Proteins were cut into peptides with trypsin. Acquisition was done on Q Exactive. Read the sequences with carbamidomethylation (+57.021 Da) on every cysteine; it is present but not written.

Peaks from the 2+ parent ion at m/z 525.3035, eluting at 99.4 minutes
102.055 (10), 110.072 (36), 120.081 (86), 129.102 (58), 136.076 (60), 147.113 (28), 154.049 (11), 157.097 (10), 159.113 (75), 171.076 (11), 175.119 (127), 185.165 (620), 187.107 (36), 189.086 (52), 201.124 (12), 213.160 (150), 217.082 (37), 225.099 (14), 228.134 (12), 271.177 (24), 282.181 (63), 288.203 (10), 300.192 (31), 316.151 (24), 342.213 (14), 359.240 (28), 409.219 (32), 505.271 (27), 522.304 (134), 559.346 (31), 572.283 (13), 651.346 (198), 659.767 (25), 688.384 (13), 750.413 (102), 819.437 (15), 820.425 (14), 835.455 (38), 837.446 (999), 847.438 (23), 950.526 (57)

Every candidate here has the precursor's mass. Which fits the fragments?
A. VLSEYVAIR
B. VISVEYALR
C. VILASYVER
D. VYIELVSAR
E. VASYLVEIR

Option B.

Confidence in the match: very high
Peak labels: y7 at 837.446, a2 at 185.165, y5 at 651.346, b2 at 213.160, y4 at 522.304, y1 at 175.119, y6 at 750.413, internal SV-28 at 159.113, b3-18 at 282.181, immonium Y at 136.076, y8 at 950.526, internal SV at 187.107, b3 at 300.192, y3 at 359.240, y4-17 at 505.271, y2-17 at 271.177, internal SVE at 316.151, y7-18 at 819.437, y3-17 at 342.213, y7-17 at 820.425, internal IS at 201.124, y2 at 288.203, immonium E at 102.055